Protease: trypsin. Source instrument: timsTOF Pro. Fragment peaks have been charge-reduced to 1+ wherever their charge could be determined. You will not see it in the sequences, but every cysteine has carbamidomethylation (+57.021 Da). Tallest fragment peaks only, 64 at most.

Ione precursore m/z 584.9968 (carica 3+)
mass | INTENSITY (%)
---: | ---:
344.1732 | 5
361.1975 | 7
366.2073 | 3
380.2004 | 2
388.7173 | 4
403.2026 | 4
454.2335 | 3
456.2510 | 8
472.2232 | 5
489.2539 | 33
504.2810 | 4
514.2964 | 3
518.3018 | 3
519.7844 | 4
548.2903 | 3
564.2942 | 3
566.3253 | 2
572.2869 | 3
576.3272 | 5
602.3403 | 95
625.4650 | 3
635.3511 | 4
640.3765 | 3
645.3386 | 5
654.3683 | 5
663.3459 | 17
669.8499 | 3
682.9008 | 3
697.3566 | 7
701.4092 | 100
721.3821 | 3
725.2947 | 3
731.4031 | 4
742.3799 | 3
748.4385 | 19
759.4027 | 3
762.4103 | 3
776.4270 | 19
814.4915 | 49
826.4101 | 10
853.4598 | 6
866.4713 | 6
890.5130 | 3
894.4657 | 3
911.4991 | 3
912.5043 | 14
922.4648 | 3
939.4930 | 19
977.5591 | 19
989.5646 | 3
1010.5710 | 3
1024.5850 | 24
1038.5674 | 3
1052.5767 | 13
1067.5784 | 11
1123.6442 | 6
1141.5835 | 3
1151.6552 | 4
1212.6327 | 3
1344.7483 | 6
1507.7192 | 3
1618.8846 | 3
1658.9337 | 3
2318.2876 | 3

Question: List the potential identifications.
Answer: NKKEYIYLVIQWR
Certainty: 99%

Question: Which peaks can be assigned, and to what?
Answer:
  361.1975 y2
  489.2539 y3
  602.3403 y4
  701.4092 y5
  814.4915 y6
  977.5591 y7
  504.2810 y11+++
  663.3459 b5
  776.4270 b6
  388.7173 b6++
  939.4930 b7
  1052.5767 b8
  1151.6552 b9
  576.3272 b9++
  344.1732 y2-NH3
  645.3386 b5-H2O
  759.4027 b6-NH3
  380.2004 b6-NH3++
  922.4648 b7-NH3
  635.3511 a5
  748.4385 a6
  911.4991 a7
  1024.5850 a8
  1123.6442 a9